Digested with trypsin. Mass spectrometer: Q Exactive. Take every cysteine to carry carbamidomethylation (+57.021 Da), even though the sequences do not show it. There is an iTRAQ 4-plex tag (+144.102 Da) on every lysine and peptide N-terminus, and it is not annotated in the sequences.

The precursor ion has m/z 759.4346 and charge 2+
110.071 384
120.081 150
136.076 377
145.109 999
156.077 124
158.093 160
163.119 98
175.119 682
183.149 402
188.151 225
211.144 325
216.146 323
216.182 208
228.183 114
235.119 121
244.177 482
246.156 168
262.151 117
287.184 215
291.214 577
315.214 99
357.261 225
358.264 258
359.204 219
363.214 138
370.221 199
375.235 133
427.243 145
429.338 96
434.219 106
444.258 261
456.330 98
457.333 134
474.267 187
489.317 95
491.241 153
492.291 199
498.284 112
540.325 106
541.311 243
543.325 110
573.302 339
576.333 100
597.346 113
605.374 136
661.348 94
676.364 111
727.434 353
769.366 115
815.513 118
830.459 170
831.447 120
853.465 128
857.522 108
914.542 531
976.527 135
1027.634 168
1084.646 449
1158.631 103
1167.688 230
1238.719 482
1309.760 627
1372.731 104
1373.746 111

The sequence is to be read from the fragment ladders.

With a charge of 2+, the precursor at m/z 759.4346 amounts to 1516.855 Da as a neutral molecule.

Reading the y ions from the C-terminus, with water plus a proton (19.018) as the start:
y1 175.119: +156.101 = R
y2 262.151: +87.032 = S
y3 375.235: +113.084 = L/I
y(n) 857.522: +482.287 = unidentified residues
y(n) 914.542: +57.020 = G
y(n) 1027.634: +113.092 = L/I
y(n) 1084.646: +57.012 = G
How far from the last y ion to MH+? 433.22 = unidentified residues

Starting from a proton (1.007), the b series reads from the N-terminus:
b1 216.146: +215.139 = A with the terminal +144.10
b2 287.184: +71.038 = A
b3 434.219: +147.035 = M(+15.99)
b4 491.241: +57.022 = G
b6 661.348: +170.107 = maybe A + V, or G + L/I; order not shown

Result: AAM[Oxidation]GLG<482.287>LSR, incomplete where a mass is shown. L = Leu or Ile.

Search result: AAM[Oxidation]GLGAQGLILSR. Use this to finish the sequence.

- AQGLI: calculated 482.285, observed 482.287
Total: 1516.852 Da calculated, 1516.855 Da from the precursor.

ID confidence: 99%
Peak labels: y1 at 175.119; y2 at 262.151; y3 at 375.235; y8 at 857.522; y9 at 914.542; y10 at 1027.634; y11 at 1084.646; b1 at 216.146; b2 at 287.184; b3 at 434.219; b4 at 491.241; b6 at 661.348; y1-NH3 at 158.093; y12-CH4SO at 1167.688; y13-CH4SO at 1238.719; b3-CH4SO at 370.221; b4-CH4SO at 427.243; b5-CH4SO at 540.325; b6-CH4SO at 597.346; b9-CH4SO at 853.465; a1 at 188.151; p-CH4SO^2 at 727.434; cleaved tag at 145.109